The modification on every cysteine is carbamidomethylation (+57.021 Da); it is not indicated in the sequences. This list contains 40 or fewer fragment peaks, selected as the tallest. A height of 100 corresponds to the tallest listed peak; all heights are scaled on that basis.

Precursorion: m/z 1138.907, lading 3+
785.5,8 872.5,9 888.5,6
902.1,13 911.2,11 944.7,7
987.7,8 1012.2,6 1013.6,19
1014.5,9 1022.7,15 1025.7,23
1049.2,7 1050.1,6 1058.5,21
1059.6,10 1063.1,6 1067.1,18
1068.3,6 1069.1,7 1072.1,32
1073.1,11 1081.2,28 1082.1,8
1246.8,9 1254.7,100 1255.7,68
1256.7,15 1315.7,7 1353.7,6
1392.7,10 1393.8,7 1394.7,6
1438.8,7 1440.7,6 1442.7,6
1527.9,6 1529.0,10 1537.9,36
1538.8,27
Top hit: LGVAPTSCHGWIIGEHGDSSVPVWSGVNIAGVR
Estimated confidence: very likely
PTMs: only the fixed ones | Chemical formula: C151H232N44O45S | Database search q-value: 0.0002 | Stretches of unproven order: L1-V3, P5-T6, S7-H9, G10-I13, G14-D18, P22-V23, G26-R33
Peaks accounted for: y12 (1254.7), y12 isotope (1255.7), y29++ (1537.9), b21-H2O++ (1072.1), b21++ or b32+++ (1081.2), y29+++ (1025.7), y10 (1058.5), y29-H2O++ (1529.0), y10 isotope (1059.6), b13 (1392.7), y9 (872.5), y24++ (1246.8), y8 (785.5), y30+++ (1049.2), b18++ (944.7), y27++ (1438.8), y13 (1353.7), y15 (1527.9), y20++ (1012.2), y14 (1440.7)

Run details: This one is from Drosophila melanogaster. Experimental condition: material: whole larvae; genotype: act-Gal4, Gal80ts > UAS-Ihog-RFP; treatment: RFP-Trap pull-down of Ihog-RFP; time: 18 h transgene expression; extract: RFP-Trap immunoprecipitate. Digestion was done with trypsin. Acquisition details: instrument LTQ Orbitrap Velos, fragmentation CID. MS2 resolution: low (0.5 m/z tolerance).